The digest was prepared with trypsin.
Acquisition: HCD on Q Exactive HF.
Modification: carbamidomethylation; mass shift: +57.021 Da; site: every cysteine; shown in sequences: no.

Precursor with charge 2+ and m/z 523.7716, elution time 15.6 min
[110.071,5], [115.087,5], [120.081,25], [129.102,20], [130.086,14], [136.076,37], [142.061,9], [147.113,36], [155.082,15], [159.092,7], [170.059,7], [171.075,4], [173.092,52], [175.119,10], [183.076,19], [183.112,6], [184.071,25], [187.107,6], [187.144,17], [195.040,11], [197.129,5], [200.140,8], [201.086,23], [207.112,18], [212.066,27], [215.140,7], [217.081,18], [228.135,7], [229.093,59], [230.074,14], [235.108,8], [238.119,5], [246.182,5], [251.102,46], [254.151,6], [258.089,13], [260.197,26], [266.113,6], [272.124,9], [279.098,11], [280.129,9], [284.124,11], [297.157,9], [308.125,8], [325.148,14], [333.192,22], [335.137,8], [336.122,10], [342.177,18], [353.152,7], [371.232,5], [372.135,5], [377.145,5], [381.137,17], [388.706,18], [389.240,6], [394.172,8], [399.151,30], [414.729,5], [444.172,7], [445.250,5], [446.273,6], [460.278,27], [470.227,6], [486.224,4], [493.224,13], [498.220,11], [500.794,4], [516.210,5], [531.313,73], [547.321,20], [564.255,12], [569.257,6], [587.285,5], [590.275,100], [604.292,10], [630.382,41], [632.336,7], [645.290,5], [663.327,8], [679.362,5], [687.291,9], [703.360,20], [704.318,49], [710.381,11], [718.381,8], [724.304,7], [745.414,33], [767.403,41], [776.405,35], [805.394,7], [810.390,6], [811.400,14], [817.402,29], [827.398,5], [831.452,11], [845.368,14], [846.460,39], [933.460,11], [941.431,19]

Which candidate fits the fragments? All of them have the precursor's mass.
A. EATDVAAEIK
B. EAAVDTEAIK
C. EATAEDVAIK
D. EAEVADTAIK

A (EATDVAAEIK). Match counts for b and y ions: 9 for A, 7 for B, 5 for C and 4 for D.

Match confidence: 99%
Fragment assignments: 129.102 is y1-H2O; 130.086 is y1-NH3; 147.113 is y1; 173.092 is a2; 183.076 is b2-H2O; 201.086 is b2; 260.197 is y2; 272.124 is internal-AAE; 284.124 is b3-H2O; 371.232 is y3-H2O; 389.240 is y3; 399.151 is b4-H2O; 414.729 is y8-H2O++; 460.278 is y4; 498.220 is b5-H2O; 531.313 is y5; 569.257 is b6-H2O; 630.382 is y6; 745.414 is y7; 846.460 is y8
Apparently also in the isolation window: NNLNPCWK (2+, m/z 523.25): 229.093 is b2; 333.192 is y2; 342.177 is b3; 493.224 is y3; 590.275 is y4; 704.318 is y5; 817.402 is y6